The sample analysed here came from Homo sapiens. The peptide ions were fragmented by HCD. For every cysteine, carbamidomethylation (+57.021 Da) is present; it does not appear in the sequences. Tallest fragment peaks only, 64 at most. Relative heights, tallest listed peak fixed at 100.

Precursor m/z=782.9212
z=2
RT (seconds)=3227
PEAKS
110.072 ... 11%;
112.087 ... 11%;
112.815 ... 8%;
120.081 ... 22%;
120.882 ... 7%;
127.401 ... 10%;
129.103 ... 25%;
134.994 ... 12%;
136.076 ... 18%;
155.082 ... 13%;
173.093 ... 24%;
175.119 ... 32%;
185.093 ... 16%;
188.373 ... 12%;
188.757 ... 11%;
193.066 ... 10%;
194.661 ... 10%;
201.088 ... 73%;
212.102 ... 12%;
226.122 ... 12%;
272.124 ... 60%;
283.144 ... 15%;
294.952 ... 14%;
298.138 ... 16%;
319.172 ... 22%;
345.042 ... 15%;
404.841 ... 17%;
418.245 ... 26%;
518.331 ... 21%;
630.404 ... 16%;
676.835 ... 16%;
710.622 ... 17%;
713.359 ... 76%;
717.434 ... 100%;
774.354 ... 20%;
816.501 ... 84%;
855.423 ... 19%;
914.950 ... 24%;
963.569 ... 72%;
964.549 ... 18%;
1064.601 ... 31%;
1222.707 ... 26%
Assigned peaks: 175.12 is y1+, 319.17 is y3+, 418.25 is y4+, 630.40 is y6+, 717.43 is y7+, 816.50 is y8+, 963.57 is y9+, 1064.60 is y10+, 201.09 is b2+, 272.12 is b3+, 173.09 is a2+, 112.09 is imm(R-NH3), 120.08 is imm(F)
Leading candidate: AEAAGTTFVSLVVSGR (confidence 0.99)
Modified residues: none | Calculated monoisotopic mass: 1563.8257 Da